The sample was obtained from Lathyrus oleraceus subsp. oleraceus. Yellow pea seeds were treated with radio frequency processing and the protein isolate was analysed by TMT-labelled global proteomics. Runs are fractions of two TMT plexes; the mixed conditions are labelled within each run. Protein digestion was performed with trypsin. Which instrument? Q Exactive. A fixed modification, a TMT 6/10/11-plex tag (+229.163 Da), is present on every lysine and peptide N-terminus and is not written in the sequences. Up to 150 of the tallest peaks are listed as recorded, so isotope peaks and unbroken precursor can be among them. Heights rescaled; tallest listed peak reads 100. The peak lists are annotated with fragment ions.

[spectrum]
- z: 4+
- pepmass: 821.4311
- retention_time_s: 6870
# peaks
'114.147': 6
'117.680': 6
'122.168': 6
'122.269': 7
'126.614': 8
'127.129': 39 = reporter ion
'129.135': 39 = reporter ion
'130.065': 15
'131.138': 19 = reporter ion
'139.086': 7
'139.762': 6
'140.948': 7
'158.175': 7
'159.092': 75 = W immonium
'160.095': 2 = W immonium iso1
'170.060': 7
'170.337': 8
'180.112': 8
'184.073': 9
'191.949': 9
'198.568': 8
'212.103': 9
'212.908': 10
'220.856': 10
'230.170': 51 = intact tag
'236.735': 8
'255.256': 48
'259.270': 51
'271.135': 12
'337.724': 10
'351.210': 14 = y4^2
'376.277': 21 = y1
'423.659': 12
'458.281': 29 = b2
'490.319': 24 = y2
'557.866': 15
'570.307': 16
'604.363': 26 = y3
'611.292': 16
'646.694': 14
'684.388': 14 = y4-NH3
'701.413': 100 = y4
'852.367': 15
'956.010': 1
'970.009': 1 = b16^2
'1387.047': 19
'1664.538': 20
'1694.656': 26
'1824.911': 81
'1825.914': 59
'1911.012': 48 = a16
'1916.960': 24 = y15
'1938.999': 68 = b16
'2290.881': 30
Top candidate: LDALEPDNRIESEGGLIETWNPNNK
Estimated confidence: 90%
Modifications: only the fixed ones | Molecular formula: C137[13C]8H230N36[15N]2O48 | Matched intensity: 50% | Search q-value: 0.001 | Precursor neutral mass: 3281.695 Da